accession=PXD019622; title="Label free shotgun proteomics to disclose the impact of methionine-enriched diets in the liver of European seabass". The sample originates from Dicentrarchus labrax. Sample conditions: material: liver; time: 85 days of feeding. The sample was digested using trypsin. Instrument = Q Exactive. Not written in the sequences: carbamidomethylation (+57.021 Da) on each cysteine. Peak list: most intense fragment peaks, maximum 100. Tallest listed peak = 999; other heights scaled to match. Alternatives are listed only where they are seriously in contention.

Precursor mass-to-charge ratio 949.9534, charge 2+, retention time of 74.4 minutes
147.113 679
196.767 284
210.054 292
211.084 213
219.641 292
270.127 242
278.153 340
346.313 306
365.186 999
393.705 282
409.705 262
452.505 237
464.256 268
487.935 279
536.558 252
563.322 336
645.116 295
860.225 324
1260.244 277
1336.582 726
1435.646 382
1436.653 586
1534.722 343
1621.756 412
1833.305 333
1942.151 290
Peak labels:
147.113	y1 +K
278.153	y2 +M
365.186	y3 +S
464.256	y4 +V
563.322	y5 +V
1336.582	b11
1435.646	b12 +V
1534.722	b13 +V
1621.756	b14 +S
1436.653	b12 iso1
Top hit: LAEQAERYDEMVVSMK [90%]
Elemental formula: C80H131N21O28S2 | Theoretical neutral mass: 1897.8914 Da | Intensity explained: 53% | Bonds covered: 5 of 15 | Source protein: 14-3-3 protein epsilon (ywhae1, A0A8P4GQE6) | Organism: Dicentrarchus labrax | Precursor neutral mass: 1897.892 Da